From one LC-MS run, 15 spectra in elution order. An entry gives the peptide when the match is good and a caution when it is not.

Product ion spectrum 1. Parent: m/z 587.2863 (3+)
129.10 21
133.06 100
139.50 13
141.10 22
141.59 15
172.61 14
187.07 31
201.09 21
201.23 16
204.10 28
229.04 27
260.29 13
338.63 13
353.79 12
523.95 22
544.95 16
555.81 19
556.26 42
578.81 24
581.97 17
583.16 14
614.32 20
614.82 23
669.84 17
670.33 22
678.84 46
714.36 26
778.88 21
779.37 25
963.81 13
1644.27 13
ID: KGEKK[+57.0215]DDVQAAEAEAN
Estimated probability: 5%
Competing matches: KGEK[+57.0215]KDDVQAAEAEAN 5%; KGEKKDD[+57.0215]VQAAEAEAN 5%; KGEKKD[+57.0215]DVQAAEAEAN 5%
Measured neutral mass: 1758.837 Da
Peak assignments (best match):
129.10 21 ?
133.06 100 y1
139.50 13 ?
141.10 22 ?
141.59 15 ?
172.61 14 ?
187.07 31 y2-NH3
201.09 21 internal-AE
201.23 16 ?
204.10 28 y2
229.04 27 ?
260.29 13 ?
338.63 13 ?
353.79 12 ?
523.95 22 ?
544.95 16 ?
555.81 19 ?
556.26 42 ?
578.81 24 b10^2
581.97 17 ?
583.16 14 ?
614.32 20 b11^2
614.82 23 b11^2 isotope
669.84 17 b12-H2O^2
670.33 22 b12-NH3^2
678.84 46 b12^2
714.36 26 b13^2
778.88 21 b14^2
779.37 25 ?
963.81 13 ?
1644.27 13 ?

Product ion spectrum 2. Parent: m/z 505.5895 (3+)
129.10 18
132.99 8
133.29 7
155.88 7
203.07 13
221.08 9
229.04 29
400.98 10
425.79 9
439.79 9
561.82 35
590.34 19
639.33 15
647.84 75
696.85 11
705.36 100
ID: KRLIRGPGEN[+0.9840]GDDS
Estimated probability: 85%
Formula: C61H103N21O24 | Bonds covered: 5 of 13 | Measured neutral mass: 1513.747 Da | Stretches of unproven order: K1-G8, E9-N10
Peak assignments:
129.10 18 ?
132.99 8 ?
133.29 7 ?
155.88 7 ?
203.07 13 y2-H2O
221.08 9 y2
229.04 29 ?
400.98 10 ?
425.79 9 ?
439.79 9 b8^2
561.82 35 b10^2
590.34 19 b11^2
639.33 15 b12-NH3^2
647.84 75 b12^2
696.85 11 b13-NH3^2
705.36 100 b13^2

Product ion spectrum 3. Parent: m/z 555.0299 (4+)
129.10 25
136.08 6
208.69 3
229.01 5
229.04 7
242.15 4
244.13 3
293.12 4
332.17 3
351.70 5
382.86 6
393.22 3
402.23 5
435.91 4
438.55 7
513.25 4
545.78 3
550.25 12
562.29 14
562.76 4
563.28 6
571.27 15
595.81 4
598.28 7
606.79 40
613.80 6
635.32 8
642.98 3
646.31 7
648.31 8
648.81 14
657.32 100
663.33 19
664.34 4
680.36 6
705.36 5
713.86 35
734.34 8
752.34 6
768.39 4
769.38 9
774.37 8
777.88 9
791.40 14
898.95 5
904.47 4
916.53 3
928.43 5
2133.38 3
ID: KYEELQITAGRH[+57.0215]GDSVRNS
Estimated probability: 50%
Competing matches: KYEELQITAGRHGD[+57.0215]SVRNS 25%
Measured neutral mass: 2216.090 Da
Peak assignments (best match):
129.10 25 ?
136.08 6 imm. Y
208.69 3 ?
229.01 5 ?
229.04 7 ?
242.15 4 internal-LQ
244.13 3 ?
293.12 4 ?
332.17 3 b5^2
351.70 5 ?
382.86 6 ?
393.22 3 a3
402.23 5 ?
435.91 4 ?
438.55 7 y12^3
513.25 4 ?
545.78 3 ?
550.25 12 b4
562.29 14 y5
562.76 4 y10-NH3^2
563.28 6 ?
571.27 15 y10^2
595.81 4 ?
598.28 7 y11-NH3^2
606.79 40 y11^2
613.80 6 ?
635.32 8 ?
642.98 3 ?
646.31 7 b5-NH3
648.31 8 y12-H2O^2
648.81 14 y12-NH3^2
657.32 100 y12^2
663.33 19 b5
664.34 4 ?
680.36 6 ?
705.36 5 ?
713.86 35 y13^2
734.34 8 y7
752.34 6 ?
768.39 4 ?
769.38 9 y14-NH3^2
774.37 8 b6-NH3
777.88 9 y14^2
791.40 14 b6
898.95 5 y16^2
904.47 4 b7
916.53 3 ?
928.43 5 y8
2133.38 3 ?

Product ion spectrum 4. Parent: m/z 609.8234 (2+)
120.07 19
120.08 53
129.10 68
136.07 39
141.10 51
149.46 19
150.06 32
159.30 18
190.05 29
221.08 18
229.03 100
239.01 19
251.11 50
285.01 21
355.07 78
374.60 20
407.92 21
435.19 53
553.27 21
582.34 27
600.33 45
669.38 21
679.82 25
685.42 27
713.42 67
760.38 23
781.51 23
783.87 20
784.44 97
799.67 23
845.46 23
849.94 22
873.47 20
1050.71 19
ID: KE[+57.0215]ITALAPSTM
Estimated probability: 60%
Competing matches: [+57.0215]-KEITALAPSTM 10%
Measured neutral mass: 1217.632 Da
Peak assignments (best match):
120.07 19 ?
120.08 53 ?
129.10 68 ?
136.07 39 ?
141.10 51 ?
149.46 19 ?
150.06 32 y1
159.30 18 ?
190.05 29 ?
221.08 18 ?
229.03 100 ?
239.01 19 ?
251.11 50 y2
285.01 21 ?
355.07 78 ?
374.60 20 ?
407.92 21 ?
435.19 53 y4
553.27 21 ?
582.34 27 ?
600.33 45 b5
669.38 21 ?
679.82 25 ?
685.42 27 a6
713.42 67 b6
760.38 23 ?
781.51 23 ?
783.87 20 ?
784.44 97 b7
799.67 23 ?
845.46 23 ?
849.94 22 ?
873.47 20 ?
1050.71 19 ?

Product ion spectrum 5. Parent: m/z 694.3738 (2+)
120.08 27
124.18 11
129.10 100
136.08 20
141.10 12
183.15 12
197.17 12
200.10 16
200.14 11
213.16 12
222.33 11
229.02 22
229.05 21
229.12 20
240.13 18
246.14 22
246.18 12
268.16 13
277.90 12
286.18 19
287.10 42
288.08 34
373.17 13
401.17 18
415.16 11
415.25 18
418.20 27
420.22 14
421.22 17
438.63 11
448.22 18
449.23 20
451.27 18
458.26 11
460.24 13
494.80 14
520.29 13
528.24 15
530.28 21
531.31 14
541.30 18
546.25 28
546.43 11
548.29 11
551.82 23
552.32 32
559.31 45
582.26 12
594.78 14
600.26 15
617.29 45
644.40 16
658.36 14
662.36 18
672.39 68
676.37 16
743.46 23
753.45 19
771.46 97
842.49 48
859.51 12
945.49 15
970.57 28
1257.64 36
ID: KETTVLVAQN[+0.9840]GNI
Estimated probability: 95%
Formula: C59H102N16O22 | Bonds covered: 7 of 12 | Measured neutral mass: 1386.733 Da | Stretches of unproven order: K1-T4, N10-G11, N12-I13
Peak assignments:
120.08 27 ?
124.18 11 ?
129.10 100 ?
136.08 20 ?
141.10 12 ?
183.15 12 ?
197.17 12 ?
200.10 16 ?
200.14 11 ?
213.16 12 ?
222.33 11 ?
229.02 22 ?
229.05 21 ?
229.12 20 y2-NH3
240.13 18 b2-H2O
246.14 22 y2
246.18 12 ?
268.16 13 ?
277.90 12 ?
286.18 19 ?
287.10 42 internal-N[+0.9840]GN
288.08 34 ?
373.17 13 ?
401.17 18 y4-NH3
415.16 11 internal-QN[+0.9840]GN
415.25 18 internal-TTVL
418.20 27 y4
420.22 14 ?
421.22 17 ?
438.63 11 ?
448.22 18 ?
449.23 20 ?
451.27 18 ?
458.26 11 ?
460.24 13 b4
494.80 14 ?
520.29 13 ?
528.24 15 ?
530.28 21 ?
531.31 14 a5
541.30 18 b5-H2O
546.25 28 y5
546.43 11 ?
548.29 11 ?
551.82 23 ?
552.32 32 ?
559.31 45 b5
582.26 12 ?
594.78 14 ?
600.26 15 y6-NH3
617.29 45 y6
644.40 16 a6
658.36 14 ?
662.36 18 ?
672.39 68 b6
676.37 16 ?
743.46 23 a7
753.45 19 b7-H2O
771.46 97 b7
842.49 48 b8
859.51 12 ?
945.49 15 ?
970.57 28 b9
1257.64 36 ?

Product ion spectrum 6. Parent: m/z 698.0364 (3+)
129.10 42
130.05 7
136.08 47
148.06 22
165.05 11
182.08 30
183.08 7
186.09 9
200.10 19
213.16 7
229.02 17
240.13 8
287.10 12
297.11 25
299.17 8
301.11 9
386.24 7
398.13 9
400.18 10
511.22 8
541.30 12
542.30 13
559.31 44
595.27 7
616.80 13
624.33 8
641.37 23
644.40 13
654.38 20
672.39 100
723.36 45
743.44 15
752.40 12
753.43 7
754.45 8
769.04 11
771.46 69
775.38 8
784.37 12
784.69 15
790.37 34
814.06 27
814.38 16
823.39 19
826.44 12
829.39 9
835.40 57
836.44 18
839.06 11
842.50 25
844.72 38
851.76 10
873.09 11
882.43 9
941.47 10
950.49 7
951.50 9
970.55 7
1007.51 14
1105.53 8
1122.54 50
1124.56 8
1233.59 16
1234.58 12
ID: KETTVLVAQN[+0.9840]GNIKIGQDY
Estimated probability: 98%
Formula: C91H150N24O32 | Bonds covered: 12 of 18 | Measured neutral mass: 2091.087 Da | Stretches of unproven order: K1-V5, I15-Q17
Peak assignments:
129.10 42 ?
130.05 7 ?
136.08 47 imm. Y
148.06 22 ?
165.05 11 ?
182.08 30 y1
183.08 7 ?
186.09 9 internal-GQ
200.10 19 internal-AQ
213.16 7 internal-VL
229.02 17 ?
240.13 8 b2-H2O
287.10 12 internal-N[+0.9840]GN
297.11 25 y2
299.17 8 internal-VAQ
301.11 9 internal-QN[+0.9840]G
386.24 7 b7^2
398.13 9 ?
400.18 10 internal-N[+0.9840]GNI
511.22 8 ?
541.30 12 b5-H2O
542.30 13 ?
559.31 44 b5
595.27 7 y5
616.80 13 y11-H2O^2
624.33 8 ?
641.37 23 ?
644.40 13 a6
654.38 20 b6-H2O
672.39 100 b6
723.36 45 y6
743.44 15 ?
752.40 12 ?
753.43 7 ?
754.45 8 ?
769.04 11 ?
771.46 69 b7
775.38 8 ?
784.37 12 ?
784.69 15 ?
790.37 34 ?
814.06 27 ?
814.38 16 ?
823.39 19 ?
826.44 12 ?
829.39 9 ?
835.40 57 ?
836.44 18 y7
839.06 11 ?
842.50 25 b8
844.72 38 ?
851.76 10 ?
873.09 11 ?
882.43 9 ?
941.47 10 ?
950.49 7 y8
951.50 9 ?
970.55 7 b9
1007.51 14 y9
1105.53 8 y10-NH3
1122.54 50 y10
1124.56 8 ?
1233.59 16 y11-NH3
1234.58 12 ?

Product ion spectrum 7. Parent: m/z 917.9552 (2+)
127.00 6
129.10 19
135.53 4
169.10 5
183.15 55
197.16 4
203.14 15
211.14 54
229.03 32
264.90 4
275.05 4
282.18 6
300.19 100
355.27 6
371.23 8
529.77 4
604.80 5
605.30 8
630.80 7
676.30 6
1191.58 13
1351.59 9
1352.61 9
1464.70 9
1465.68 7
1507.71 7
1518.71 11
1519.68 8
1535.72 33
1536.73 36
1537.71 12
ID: KIISNASC[+57.0215]TTN[+0.9840]C[+57.0215]LAPLA
Estimated probability: 45%
Competing matches: KIISN[+0.9840]ASC[+57.0215]TTNC[+57.0215]LAPLA 40%
Measured neutral mass: 1833.896 Da
Peak assignments (best match):
127.00 6 ?
129.10 19 ?
135.53 4 ?
169.10 5 internal-AP
183.15 55 internal-PL-CO
197.16 4 ?
203.14 15 y2
211.14 54 internal-PL
229.03 32 ?
264.90 4 ?
275.05 4 ?
282.18 6 y3-H2O
300.19 100 y3
355.27 6 b3
371.23 8 y4
529.77 4 b10-H2O^2
604.80 5 ?
605.30 8 ?
630.80 7 ?
676.30 6 b12^2
1191.58 13 b11
1351.59 9 b12
1352.61 9 ?
1464.70 9 b13
1465.68 7 ?
1507.71 7 ?
1518.71 11 b14-NH3
1519.68 8 ?
1535.72 33 b14
1536.73 36 b14 isotope
1537.71 12 ?

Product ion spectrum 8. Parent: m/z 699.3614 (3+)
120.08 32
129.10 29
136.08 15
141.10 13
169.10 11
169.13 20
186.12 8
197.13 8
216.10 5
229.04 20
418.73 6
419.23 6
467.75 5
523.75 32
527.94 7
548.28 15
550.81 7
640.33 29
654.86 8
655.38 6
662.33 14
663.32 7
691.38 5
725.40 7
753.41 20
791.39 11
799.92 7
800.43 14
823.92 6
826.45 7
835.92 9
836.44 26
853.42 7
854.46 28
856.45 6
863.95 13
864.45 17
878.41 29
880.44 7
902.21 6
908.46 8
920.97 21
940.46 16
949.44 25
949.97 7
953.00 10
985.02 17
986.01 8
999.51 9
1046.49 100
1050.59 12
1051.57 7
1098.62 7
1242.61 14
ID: [+57.0215]-KEDPLLTPVPASENPFRE
Estimated probability: 35%
Competing matches: K[+57.0215]EDPLLTPVPASENPFRE 25%; KED[+57.0215]PLLTPVPASENPFRE 10%; KE[+57.0215]DPLLTPVPASENPFRE 10%
Measured neutral mass: 2095.062 Da
Peak assignments (best match):
120.08 32 imm. F
129.10 29 ?
136.08 15 ?
141.10 13 internal-PA-CO
169.10 11 internal-PA
169.13 20 internal-PV-CO
186.12 8 b1
197.13 8 internal-PV
216.10 5 ?
229.04 20 ?
418.73 6 b7-H2O^2
419.23 6 b7-H2O^2 isotope
467.75 5 b8-NH3^2
523.75 32 y9^2
527.94 7 ?
548.28 15 y4
550.81 7 ?
640.33 29 b5
654.86 8 ?
655.38 6 ?
662.33 14 y5
663.32 7 y12-H2O^2
691.38 5 ?
725.40 7 ?
753.41 20 b6
791.39 11 ?
799.92 7 ?
800.43 14 ?
823.92 6 ?
826.45 7 ?
835.92 9 ?
836.44 26 b7-H2O
853.42 7 ?
854.46 28 b7
856.45 6 ?
863.95 13 ?
864.45 17 ?
878.41 29 y7
880.44 7 ?
902.21 6 ?
908.46 8 ?
920.97 21 ?
940.46 16 ?
949.44 25 y8
949.97 7 ?
953.00 10 ?
985.02 17 ?
986.01 8 ?
999.51 9 ?
1046.49 100 y9
1050.59 12 b9
1051.57 7 ?
1098.62 7 ?
1242.61 14 y11

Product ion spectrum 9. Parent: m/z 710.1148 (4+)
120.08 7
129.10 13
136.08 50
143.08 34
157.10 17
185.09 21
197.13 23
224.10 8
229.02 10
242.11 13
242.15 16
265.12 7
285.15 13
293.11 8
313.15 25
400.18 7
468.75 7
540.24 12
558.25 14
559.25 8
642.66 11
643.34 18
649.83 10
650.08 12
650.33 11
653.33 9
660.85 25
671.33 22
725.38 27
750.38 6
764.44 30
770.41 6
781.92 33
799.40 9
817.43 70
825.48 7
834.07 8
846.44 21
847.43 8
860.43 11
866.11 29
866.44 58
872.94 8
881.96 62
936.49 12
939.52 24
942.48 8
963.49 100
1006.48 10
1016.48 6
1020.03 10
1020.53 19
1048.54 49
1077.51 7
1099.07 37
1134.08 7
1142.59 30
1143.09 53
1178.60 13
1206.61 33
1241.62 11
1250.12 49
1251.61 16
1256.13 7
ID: AAVPSGASTGIYEALELRDGDKQRYLG
Estimated probability: 99%
Formula: C123H197N35O42 | Bonds covered: 16 of 26 | Measured neutral mass: 2836.430 Da | Stretches of unproven order: G6-A7, L17-D19, G20-D21, K22-G27
Peak assignments:
120.08 7 ?
129.10 13 ?
136.08 50 imm. Y
143.08 34 b2
157.10 17 internal-PS-CO
185.09 21 internal-PS
197.13 23 internal-VP
224.10 8 internal-PSG-H2O
229.02 10 ?
242.11 13 internal-PSG
242.15 16 b3
265.12 7 internal-YE-CO
285.15 13 ?
293.11 8 internal-YE
313.15 25 internal-PSGA
400.18 7 internal-PSGAS
468.75 7 y8^2
540.24 12 ?
558.25 14 ?
559.25 8 ?
642.66 11 y16^3
643.34 18 ?
649.83 10 y24^4
650.08 12 y24^4 isotope
650.33 11 y24^4 2nd isotope
653.33 9 ?
660.85 25 y11^2
671.33 22 ?
725.38 27 y12^2
750.38 6 ?
764.44 30 y6
770.41 6 ?
781.92 33 y13^2
799.40 9 b10
817.43 70 y14^2
825.48 7 ?
834.07 8 ?
846.44 21 ?
847.43 8 ?
860.43 11 ?
866.11 29 y24^3
866.44 58 ?
872.94 8 y15-H2O^2
881.96 62 y15^2
936.49 12 y8
939.52 24 ?
942.48 8 b19-H2O^2
963.49 100 y16^2
1006.48 10 ?
1016.48 6 ?
1020.03 10 y17^2
1020.53 19 y17^2 isotope
1048.54 49 y18^2
1077.51 7 ?
1099.07 37 y19^2
1134.08 7 y20-NH3^2
1142.59 30 y20^2
1143.09 53 y20^2 isotope
1178.60 13 ?
1206.61 33 y22^2
1241.62 11 y23-NH3^2
1250.12 49 y23^2
1251.61 16 ?
1256.13 7 ?

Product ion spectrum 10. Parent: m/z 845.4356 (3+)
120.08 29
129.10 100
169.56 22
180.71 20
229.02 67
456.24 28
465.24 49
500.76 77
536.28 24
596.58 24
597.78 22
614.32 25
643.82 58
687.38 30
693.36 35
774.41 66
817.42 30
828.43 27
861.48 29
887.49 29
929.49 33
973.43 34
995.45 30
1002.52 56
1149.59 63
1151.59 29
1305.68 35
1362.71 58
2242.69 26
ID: [+57.0215]-KRGTGGVDTAATGGVFDISNLDRLG
Estimated probability: 55%
Competing matches: KRGTGGVD[+57.0215]TAATGGVFDISNLDRLG 15%
Measured neutral mass: 2533.285 Da
Peak assignments (best match):
120.08 29 imm. F
129.10 100 ?
169.56 22 ?
180.71 20 ?
229.02 67 ?
456.24 28 b9-H2O^2
465.24 49 b9^2
500.76 77 b10^2
536.28 24 b11^2
596.58 24 ?
597.78 22 ?
614.32 25 ?
643.82 58 b14^2
687.38 30 y6
693.36 35 b15^2
774.41 66 y7
817.42 30 ?
828.43 27 b8
861.48 29 ?
887.49 29 y8
929.49 33 b9
973.43 34 ?
995.45 30 ?
1002.52 56 y9
1149.59 63 y10
1151.59 29 ?
1305.68 35 y12
1362.71 58 y13
2242.69 26 ?

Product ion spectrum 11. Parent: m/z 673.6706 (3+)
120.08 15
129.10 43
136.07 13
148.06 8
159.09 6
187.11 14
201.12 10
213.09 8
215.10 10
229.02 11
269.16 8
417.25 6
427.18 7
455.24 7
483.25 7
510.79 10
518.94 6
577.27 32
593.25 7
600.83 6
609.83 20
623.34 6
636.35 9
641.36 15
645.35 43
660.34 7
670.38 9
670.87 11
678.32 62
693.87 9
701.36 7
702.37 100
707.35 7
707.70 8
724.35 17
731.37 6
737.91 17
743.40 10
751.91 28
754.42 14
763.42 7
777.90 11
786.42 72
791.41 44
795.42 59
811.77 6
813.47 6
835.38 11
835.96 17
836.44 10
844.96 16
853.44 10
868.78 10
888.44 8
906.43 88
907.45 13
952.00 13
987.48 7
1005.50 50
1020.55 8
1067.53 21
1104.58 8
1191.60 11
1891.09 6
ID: KVDINAPDVDVQGPDWHL as its M+1 isotope
Estimated probability: 90%
Formula: C90H136N24O29 | Bonds covered: 6 of 17 | Measured neutral mass: 2017.990 Da (M+1 peak) | Stretches of unproven order: K1-A6, P7-D8, V9-D10, V11-Q12, G13-D15, H17-L18
Peak assignments:
120.08 15 ?
129.10 43 ?
136.07 13 ?
148.06 8 ?
159.09 6 imm. W
187.11 14 ?
201.12 10 ?
213.09 8 ?
215.10 10 ?
229.02 11 ?
269.16 8 y2
417.25 6 ?
427.18 7 ?
455.24 7 y3
483.25 7 ?
510.79 10 ?
518.94 6 ?
577.27 32 ?
593.25 7 ?
600.83 6 ?
609.83 20 ?
623.34 6 b6-H2O
636.35 9 ?
641.36 15 b6
645.35 43 ?
660.34 7 ?
670.38 9 ?
670.87 11 ?
678.32 62 ?
693.87 9 ?
701.36 7 ?
702.37 100 ?
707.35 7 ?
707.70 8 ?
724.35 17 y6
731.37 6 ?
737.91 17 ?
743.40 10 ?
751.91 28 ?
754.42 14 ?
763.42 7 ?
777.90 11 ?
786.42 72 ?
791.41 44 ?
795.42 59 ?
811.77 6 ?
813.47 6 ?
835.38 11 y7-NH3
835.96 17 ?
836.44 10 ?
844.96 16 ?
853.44 10 b8
868.78 10 ?
888.44 8 ?
906.43 88 ?
907.45 13 ?
952.00 13 ?
987.48 7 ?
1005.50 50 ?
1020.55 8 ?
1067.53 21 b10
1104.58 8 ?
1191.60 11 ?
1891.09 6 ?

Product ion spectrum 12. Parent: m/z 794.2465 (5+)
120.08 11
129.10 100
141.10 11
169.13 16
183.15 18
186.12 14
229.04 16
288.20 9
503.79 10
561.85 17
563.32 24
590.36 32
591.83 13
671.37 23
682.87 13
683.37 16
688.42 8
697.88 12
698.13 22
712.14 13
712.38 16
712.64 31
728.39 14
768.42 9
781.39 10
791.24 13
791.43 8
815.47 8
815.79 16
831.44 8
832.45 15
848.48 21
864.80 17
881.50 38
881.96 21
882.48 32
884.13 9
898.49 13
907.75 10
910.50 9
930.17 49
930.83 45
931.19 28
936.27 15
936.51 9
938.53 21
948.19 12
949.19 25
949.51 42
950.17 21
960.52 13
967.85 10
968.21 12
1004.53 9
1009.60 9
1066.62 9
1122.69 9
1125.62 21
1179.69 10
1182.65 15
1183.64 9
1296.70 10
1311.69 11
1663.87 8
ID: no reliable match
Measured neutral mass: 3966.196 Da

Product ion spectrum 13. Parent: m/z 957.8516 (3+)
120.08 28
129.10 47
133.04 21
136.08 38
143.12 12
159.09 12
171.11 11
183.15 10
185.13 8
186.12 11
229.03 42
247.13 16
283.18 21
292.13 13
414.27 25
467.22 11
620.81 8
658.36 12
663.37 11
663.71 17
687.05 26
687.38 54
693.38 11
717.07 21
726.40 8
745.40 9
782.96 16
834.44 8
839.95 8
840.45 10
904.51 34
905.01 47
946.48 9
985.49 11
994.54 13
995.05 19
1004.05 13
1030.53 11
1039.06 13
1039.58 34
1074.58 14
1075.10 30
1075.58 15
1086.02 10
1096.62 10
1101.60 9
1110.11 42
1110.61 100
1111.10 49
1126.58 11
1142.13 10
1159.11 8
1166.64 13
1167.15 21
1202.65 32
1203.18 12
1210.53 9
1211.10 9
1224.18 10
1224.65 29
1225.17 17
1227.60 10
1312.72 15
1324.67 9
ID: KDAGQISGLNVLRVINEPTAAALAYGLD as its M+2 isotope
Estimated probability: 85%
Formula: C126H209N35O41 | Bonds covered: 8 of 27 | Measured neutral mass: 2870.533 Da (M+2 peak) | Stretches of unproven order: K1-I15, N16-E17, P18-A20, Y25-G26, L27-D28
Peak assignments:
120.08 28 ?
129.10 47 ?
133.04 21 ?
136.08 38 imm. Y
143.12 12 ?
159.09 12 ?
171.11 11 ?
183.15 10 ?
185.13 8 ?
186.12 11 ?
229.03 42 ?
247.13 16 y2
283.18 21 ?
292.13 13 ?
414.27 25 ?
467.22 11 y4
620.81 8 ?
658.36 12 ?
663.37 11 ?
663.71 17 ?
687.05 26 ?
687.38 54 ?
693.38 11 ?
717.07 21 ?
726.40 8 ?
745.40 9 ?
782.96 16 b15^2
834.44 8 ?
839.95 8 ?
840.45 10 ?
904.51 34 b17^2
905.01 47 b17^2 isotope
946.48 9 ?
985.49 11 ?
994.54 13 b19-H2O^2
995.05 19 b19-NH3^2
1004.05 13 ?
1030.53 11 ?
1039.06 13 b20^2
1039.58 34 ?
1074.58 14 b21^2
1075.10 30 ?
1075.58 15 ?
1086.02 10 ?
1096.62 10 ?
1101.60 9 b22-NH3^2
1110.11 42 b22^2
1110.61 100 b22^2 isotope
1111.10 49 ?
1126.58 11 ?
1142.13 10 ?
1159.11 8 ?
1166.64 13 b23^2
1167.15 21 b23^2 isotope
1202.65 32 ?
1203.18 12 ?
1210.53 9 ?
1211.10 9 ?
1224.18 10 ?
1224.65 29 ?
1225.17 17 ?
1227.60 10 ?
1312.72 15 ?
1324.67 9 ?

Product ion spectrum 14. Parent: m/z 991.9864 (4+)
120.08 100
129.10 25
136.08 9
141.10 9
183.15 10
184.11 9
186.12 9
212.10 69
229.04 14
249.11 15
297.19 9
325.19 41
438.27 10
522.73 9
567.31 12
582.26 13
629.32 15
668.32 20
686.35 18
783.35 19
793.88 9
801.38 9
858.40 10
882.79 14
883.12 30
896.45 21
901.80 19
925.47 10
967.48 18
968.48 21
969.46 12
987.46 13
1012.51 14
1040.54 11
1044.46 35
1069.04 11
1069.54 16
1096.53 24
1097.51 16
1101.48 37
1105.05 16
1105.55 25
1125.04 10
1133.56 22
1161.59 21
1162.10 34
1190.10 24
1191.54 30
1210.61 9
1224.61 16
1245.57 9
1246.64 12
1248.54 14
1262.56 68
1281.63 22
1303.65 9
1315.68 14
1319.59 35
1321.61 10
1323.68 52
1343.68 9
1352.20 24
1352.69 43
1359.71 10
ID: KDATNVGDEGGFAPNILENSE[+57.0215]ALELVKEAIDKAGYTE
Estimated probability: 20%
Competing matches: KDATNVGDEGGFAPNILENSEALE[+57.0215]LVKEAIDKAGYTE 20%; KDATNVGDEGGFAPNILE[+57.0215]NSEALELVKEAIDKAGYTE 20%
Measured neutral mass: 3963.916 Da
Peak assignments (best match):
120.08 100 imm. F
129.10 25 ?
136.08 9 imm. Y
141.10 9 ?
183.15 10 ?
184.11 9 internal-PN-CO
186.12 9 ?
212.10 69 internal-PN
229.04 14 ?
249.11 15 y2
297.19 9 ?
325.19 41 internal-PNI
438.27 10 internal-PNIL
522.73 9 b11^2
567.31 12 internal-PNILE
582.26 13 ?
629.32 15 b6
668.32 20 y6
686.35 18 b7
783.35 19 y7
793.88 9 b16^2
801.38 9 b8
858.40 10 ?
882.79 14 ?
883.12 30 ?
896.45 21 y8
901.80 19 y24^3
925.47 10 y25^3
967.48 18 y9
968.48 21 y9 isotope
969.46 12 ?
987.46 13 ?
1012.51 14 y28^3
1040.54 11 ?
1044.46 35 b11
1069.04 11 y19^2
1069.54 16 y19^2 isotope
1096.53 24 y10
1097.51 16 ?
1101.48 37 ?
1105.05 16 ?
1105.55 25 ?
1125.04 10 y20-NH3^2
1133.56 22 y20^2
1161.59 21 ?
1162.10 34 ?
1190.10 24 y21^2
1191.54 30 b12
1210.61 9 ?
1224.61 16 y11
1245.57 9 ?
1246.64 12 y22^2
1248.54 14 ?
1262.56 68 b13
1281.63 22 ?
1303.65 9 y23^2
1315.68 14 ?
1319.59 35 ?
1321.61 10 b25^2
1323.68 52 y12
1343.68 9 y24-NH3^2
1352.20 24 y24^2
1352.69 43 y24^2 isotope
1359.71 10 ?

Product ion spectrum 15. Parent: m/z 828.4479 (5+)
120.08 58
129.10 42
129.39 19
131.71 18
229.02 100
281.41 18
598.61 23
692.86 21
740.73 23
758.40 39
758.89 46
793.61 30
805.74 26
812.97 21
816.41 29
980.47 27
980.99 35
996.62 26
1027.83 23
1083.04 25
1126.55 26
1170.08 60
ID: KSVKDLVILLYETALLSSGFSLEDPQTHAN[+0.9840]RIYRM[+15.9949]I
Estimated probability: 45%
Competing matches: KSVKDLVILLYETALLSSGFSLEDPQ[+0.9840]THANRIYRM[+15.9949]I 15%
Measured neutral mass: 4137.203 Da
Peak assignments (best match):
120.08 58 imm. F
129.10 42 ?
129.39 19 ?
131.71 18 ?
229.02 100 ?
281.41 18 ?
598.61 23 ?
692.86 21 ?
740.73 23 ?
758.40 39 ?
758.89 46 y12^2
793.61 30 ?
805.74 26 ?
812.97 21 ?
816.41 29 y13^2
980.47 27 ?
980.99 35 y16^2
996.62 26 ?
1027.83 23 ?
1083.04 25 y18^2
1126.55 26 y19^2
1170.08 60 y20^2

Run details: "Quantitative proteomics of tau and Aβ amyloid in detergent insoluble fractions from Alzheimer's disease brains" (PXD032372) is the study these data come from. The sample derives from Homo sapiens. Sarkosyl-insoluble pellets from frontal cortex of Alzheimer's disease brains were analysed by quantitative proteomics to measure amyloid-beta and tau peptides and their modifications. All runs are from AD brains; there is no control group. Conditions of this sample: material: frontal cortex; clinical group: Alzheimer's disease. Protein cleavage by Lys-N. Peptides were fragmented with HCD and the spectra were recorded on Orbitrap Eclipse.